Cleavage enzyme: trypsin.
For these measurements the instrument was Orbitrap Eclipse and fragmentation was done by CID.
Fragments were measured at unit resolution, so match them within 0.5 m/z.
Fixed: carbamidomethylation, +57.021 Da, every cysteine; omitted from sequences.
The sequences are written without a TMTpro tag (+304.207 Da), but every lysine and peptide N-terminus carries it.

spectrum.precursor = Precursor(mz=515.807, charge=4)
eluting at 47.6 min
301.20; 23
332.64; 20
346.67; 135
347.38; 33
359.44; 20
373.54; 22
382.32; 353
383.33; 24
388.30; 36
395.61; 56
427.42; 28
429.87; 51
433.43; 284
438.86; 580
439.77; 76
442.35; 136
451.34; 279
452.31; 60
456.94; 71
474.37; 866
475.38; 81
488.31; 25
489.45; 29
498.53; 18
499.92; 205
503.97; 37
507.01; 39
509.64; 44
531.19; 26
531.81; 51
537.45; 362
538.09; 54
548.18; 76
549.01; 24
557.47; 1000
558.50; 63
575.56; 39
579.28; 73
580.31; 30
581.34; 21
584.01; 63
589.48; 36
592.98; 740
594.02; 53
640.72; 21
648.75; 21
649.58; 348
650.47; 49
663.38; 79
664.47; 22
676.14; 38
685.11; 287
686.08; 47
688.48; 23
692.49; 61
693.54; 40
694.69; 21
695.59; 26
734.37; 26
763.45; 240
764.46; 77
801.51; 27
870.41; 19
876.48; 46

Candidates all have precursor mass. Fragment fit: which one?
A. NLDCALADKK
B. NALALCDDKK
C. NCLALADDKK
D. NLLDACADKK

It's C: NCLALADDKK.

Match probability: 99%
Fragment matches:
b3^2+ 346.67
b4^2+ 382.32
y1-H2O or y6^3+ 433.43
b5^2+ 438.86
y2^2+ 442.35
y1 451.34
y1 isotope 452.31
b6^2+ 474.37
y3^2+ 499.92
y4^2+ 557.47
b2 579.28
b2 isotope 580.31
y5^2+ 592.98
y6^2+ 649.58
y7^2+ 685.11
b3 692.49
b4 763.45
b4 isotope 764.46
b5 876.48